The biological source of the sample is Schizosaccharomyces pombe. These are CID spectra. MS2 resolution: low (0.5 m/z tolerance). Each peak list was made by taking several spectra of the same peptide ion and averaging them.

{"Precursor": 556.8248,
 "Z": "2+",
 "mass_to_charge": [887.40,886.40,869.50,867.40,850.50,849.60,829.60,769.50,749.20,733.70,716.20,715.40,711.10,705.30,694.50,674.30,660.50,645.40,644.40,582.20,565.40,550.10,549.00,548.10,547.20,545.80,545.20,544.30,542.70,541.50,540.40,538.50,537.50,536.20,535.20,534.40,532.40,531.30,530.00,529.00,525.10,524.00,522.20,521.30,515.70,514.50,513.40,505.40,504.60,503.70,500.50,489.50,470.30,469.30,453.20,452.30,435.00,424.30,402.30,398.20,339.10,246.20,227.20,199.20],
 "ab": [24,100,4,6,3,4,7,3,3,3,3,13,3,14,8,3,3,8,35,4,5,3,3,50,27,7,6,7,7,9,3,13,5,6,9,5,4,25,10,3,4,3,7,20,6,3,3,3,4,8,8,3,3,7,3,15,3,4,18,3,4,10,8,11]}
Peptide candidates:
1) LIGNALEGVAR, probability 0.99
Elemental formula: C48H85N15O15
Matched intensity: 58%
Protein: Nucleolar complex-associated protein 3 (noc3, O94288)
Order taken from the database: G3-N4, G8-V9, A10-R11
Assignments: 246.20 [y2], 402.30 [y4], 531.30 [y5], 644.40 [y6], 715.40 [y7], 886.40 [y9], 500.50 [y10^2+], 227.20 [b2], 398.20 [b4], 469.30 [b5], 869.50 [y9-NH3], 452.30 [b5-NH3], 565.40 [b6-NH3], 849.60 [b9-H2O], 199.20 [a2], 548.10 [parent-H2O^2+], 453.20 [b5-NH3 isotope], 470.30 [b5 isotope], 532.40 [y5 isotope], 645.40 [y6 isotope], 887.40 [y9 isotope]